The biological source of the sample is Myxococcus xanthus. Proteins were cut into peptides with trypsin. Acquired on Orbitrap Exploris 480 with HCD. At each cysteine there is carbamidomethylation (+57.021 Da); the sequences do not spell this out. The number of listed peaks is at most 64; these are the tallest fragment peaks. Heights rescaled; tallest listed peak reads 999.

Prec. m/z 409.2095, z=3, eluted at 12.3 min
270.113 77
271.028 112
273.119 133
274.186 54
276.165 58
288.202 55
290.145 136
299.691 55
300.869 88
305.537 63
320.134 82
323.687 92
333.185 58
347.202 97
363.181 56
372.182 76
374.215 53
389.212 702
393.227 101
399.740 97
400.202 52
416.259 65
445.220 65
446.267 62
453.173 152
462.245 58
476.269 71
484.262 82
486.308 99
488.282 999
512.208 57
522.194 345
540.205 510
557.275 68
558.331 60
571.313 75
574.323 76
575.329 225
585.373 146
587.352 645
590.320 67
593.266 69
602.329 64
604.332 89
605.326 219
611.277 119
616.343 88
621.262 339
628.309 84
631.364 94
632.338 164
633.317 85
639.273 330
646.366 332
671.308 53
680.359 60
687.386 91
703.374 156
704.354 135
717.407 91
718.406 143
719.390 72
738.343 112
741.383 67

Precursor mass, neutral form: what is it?
Computed: 1224.607 Da. Method: (m/z − 1.00728) × 3.

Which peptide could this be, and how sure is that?
HAEDSVVVVDR
Confidence: 0.99
Close rivals: none found

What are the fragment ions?
ion	m/z
y2-NH3	273.119
y2	290.145
b6++	320.134
y3-NH3	372.182
y3	389.212
b4	453.173
y4	488.282
a5	512.208
b5-H2O	522.194
b5	540.205
y5	587.352
a6	611.277
b6-H2O	621.262
b6	639.273
b7	738.343

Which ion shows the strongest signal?
mz=488.282; ion=y4; description=the last 4 residues (VVDR), charge 1+